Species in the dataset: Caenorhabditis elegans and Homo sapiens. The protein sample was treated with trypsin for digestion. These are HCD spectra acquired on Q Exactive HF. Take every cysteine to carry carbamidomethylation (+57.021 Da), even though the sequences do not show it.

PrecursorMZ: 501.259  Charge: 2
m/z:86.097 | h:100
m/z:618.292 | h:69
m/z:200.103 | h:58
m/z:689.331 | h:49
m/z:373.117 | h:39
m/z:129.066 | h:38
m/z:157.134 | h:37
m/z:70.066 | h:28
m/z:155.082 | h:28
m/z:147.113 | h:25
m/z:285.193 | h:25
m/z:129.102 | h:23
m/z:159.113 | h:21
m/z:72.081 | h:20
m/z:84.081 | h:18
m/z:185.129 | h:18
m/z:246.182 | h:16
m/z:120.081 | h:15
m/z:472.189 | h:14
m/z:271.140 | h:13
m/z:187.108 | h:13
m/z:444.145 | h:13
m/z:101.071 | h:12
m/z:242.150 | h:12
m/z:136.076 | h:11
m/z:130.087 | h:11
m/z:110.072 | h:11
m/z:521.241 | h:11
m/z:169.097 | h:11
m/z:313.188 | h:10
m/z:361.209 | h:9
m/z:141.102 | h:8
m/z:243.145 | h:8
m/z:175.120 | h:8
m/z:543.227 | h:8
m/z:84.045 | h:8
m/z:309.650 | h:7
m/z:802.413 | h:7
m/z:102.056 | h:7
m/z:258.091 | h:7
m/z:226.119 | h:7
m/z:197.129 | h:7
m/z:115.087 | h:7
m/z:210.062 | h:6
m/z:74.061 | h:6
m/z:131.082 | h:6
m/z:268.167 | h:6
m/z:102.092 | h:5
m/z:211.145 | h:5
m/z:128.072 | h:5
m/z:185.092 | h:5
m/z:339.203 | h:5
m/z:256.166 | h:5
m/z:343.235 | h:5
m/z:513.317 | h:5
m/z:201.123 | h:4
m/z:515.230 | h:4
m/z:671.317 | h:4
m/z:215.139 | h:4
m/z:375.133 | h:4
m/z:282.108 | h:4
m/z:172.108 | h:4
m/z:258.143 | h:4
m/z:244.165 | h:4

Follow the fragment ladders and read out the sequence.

Neutral mass 1000.503 Da (precursor m/z 501.259, 2+).

The y series is read from the C-terminus and starts from water plus a proton (19.018):
y1 147.113: +128.095 = K
y2 246.182: +99.069 = V
y3 361.209: +115.027 = D
y4 521.241: +160.032 = C(+57.02)
y5 618.292: +97.051 = P
y6 689.331: +71.039 = A
y7 802.413: +113.082 = L/I
Delta (MH+ - last y): 199.10 = perhaps A + Q (order unknown)

Start at 1.007 (a proton) and follow the b series from the N-terminus:
b ion 129.066: +128.059 = perhaps Q, or A + G (order unknown)
b ion 200.103: +71.037 = A
b ion 313.188: +113.085 = L/I

Combined: [128.059 Da]ALAPCDVK. These steps give only the mass of each gap. Any L could be I.

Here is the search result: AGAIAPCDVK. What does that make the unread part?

128.059: AG, 128.059 by calculation
Its calculated mass is 1000.501 Da, and the precursor gives 1000.503.

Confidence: very strong
Annotation: 70.066 imm. P | 72.081 imm. V | 84.081 imm. K-NH3 | 86.097 imm. L/I | 101.071 a2 | 129.066 b2 | 129.102 y1-H2O | 130.087 y1-NH3 | 141.102 int AP-CO | 147.113 y1 | 157.134 int AI-CO | 169.097 int AP | 172.108 a3 | 185.129 int AI | 200.103 b3 | 242.150 int GAI | 246.182 y2 | 256.166 int AIA | 258.091 int PC | 285.193 a4 | 309.650 y5 2+ | 313.188 b4 | 361.209 y3 | 373.117 int PCD | 375.133 int CDV | 472.189 int PCDV | 521.241 y4 | 618.292 y5 | 671.317 y6-H2O | 689.331 y6 | 802.413 y7